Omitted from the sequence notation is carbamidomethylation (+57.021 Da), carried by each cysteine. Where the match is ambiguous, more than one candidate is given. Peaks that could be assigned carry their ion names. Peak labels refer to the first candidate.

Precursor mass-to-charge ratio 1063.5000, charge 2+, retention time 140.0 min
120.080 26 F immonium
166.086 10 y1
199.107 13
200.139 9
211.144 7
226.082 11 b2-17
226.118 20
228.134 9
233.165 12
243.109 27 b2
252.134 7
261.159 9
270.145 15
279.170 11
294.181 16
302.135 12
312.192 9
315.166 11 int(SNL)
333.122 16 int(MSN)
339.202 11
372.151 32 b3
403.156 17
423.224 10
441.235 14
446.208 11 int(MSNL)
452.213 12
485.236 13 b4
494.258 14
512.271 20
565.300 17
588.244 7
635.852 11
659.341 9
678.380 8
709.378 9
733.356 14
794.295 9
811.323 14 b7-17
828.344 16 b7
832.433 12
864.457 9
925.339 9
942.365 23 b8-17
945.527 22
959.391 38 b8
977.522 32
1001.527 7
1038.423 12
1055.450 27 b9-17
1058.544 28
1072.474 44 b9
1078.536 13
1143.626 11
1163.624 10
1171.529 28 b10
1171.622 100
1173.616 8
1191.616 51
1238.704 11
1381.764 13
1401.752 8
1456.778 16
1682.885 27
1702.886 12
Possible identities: {"NQELNNDMIVSTVMSNLGF": "85%"}
PTMs: none
Elemental formula: C89H144N24O32S2
Precursor mass error: +1.6 ppm
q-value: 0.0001
Precursor neutral mass: 2124.985 Da
Termini: one end was not made by the enzyme
Residues whose order the peaks leave open: N1-Q2, N5-D7, S11-G18

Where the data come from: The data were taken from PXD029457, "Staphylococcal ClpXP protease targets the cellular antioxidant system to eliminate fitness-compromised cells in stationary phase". Organism of origin: Staphylococcus aureus. Digestion enzyme: trypsin. Instrument for these spectra: Orbitrap Fusion Lumos.